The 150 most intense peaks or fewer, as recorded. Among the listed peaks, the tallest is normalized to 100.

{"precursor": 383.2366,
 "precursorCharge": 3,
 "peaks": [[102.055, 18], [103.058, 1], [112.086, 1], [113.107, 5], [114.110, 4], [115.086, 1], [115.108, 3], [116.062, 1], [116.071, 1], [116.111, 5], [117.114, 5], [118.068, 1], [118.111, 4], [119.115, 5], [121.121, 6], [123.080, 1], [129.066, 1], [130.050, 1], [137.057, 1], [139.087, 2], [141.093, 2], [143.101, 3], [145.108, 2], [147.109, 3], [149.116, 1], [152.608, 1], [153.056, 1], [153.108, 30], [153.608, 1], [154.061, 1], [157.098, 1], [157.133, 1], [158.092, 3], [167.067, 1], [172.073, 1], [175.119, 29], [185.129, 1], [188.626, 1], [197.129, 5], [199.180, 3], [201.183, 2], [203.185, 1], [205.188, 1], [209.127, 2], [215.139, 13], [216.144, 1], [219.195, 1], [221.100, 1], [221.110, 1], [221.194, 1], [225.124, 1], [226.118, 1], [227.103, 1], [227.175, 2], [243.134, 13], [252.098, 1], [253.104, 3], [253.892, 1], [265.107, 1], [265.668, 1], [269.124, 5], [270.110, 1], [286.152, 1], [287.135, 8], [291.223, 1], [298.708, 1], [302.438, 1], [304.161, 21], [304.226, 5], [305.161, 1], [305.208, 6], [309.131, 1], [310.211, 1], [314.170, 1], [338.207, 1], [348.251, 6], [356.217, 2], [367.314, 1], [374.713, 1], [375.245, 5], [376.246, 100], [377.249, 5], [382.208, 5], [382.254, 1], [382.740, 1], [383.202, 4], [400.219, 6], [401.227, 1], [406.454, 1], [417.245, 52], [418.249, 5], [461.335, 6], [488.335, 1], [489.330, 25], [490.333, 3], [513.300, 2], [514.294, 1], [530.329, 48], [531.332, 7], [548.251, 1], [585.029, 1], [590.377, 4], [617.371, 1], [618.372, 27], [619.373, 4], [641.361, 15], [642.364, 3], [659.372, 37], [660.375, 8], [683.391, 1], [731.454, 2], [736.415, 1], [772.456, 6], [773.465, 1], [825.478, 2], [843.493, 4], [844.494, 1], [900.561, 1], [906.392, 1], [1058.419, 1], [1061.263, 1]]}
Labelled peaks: 175.119 y1 +R, 304.161 y2 +E, 417.245 y3 +L, 209.127 y3^2+, 530.329 y4 +I, 265.668 y4^2+, 659.372 y5 +E, 772.456 y6 +L, 376.246 b1 +(+304.21)-A, 489.330 b2 +L, 618.372 b3 +E, 731.454 b4 +I, 158.092 y1-NH3, 286.152 y2-H2O, 287.135 y2-NH3, 400.219 y3-NH3, 513.300 y4-NH3, 641.361 y5-H2O, 348.251 a1, 461.335 a2, 590.377 a3, 199.180 internal IL-CO, 215.139 internal LE-CO, 225.124 internal LE-H2O, 227.175 internal IL, 243.134 internal LE, 338.207 internal LEI-H2O, 356.217 internal LEI, 102.055 imm(E), 112.086 imm(R-NH3), 113.107 tag reporter, 114.110 tag reporter, 115.108 tag reporter, 116.111 tag reporter, 117.114 tag reporter, 118.111 tag reporter, 119.115 tag reporter, 121.121 tag reporter, 103.058 imm(E) isotope, 216.144 internal LE-CO isotope, 305.161 y2 isotope, 377.249 b1 isotope, 418.249 y3 isotope, 490.333 b2 isotope, 531.332 y4 isotope, 619.373 b3 isotope, 642.364 y5-H2O isotope, 660.375 y5 isotope, 773.465 y6 isotope
Leading candidate: (+304.21)-ALEILER - 0.99
Molecular formula: C44[13C]7H90N13[15N]O15; Calculated monoisotopic mass: 1146.6915 Da; Share of listed intensity explained: 81%; Backbone bonds with an ion: 6 of 6; Source protein: 50S ribosomal protein L5, chloroplastic (PTTT1_LOCUS32533, A0A8J9SAR4); Residues: 76-82; Residues the ladder does not order: none

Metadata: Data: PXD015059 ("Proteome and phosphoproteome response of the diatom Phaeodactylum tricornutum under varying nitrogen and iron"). The sample analysed here came from Phaeodactylum tricornutum. Experimental condition: material: cells. Protease for the digest: trypsin. MS instrument: LTQ Orbitrap Velos.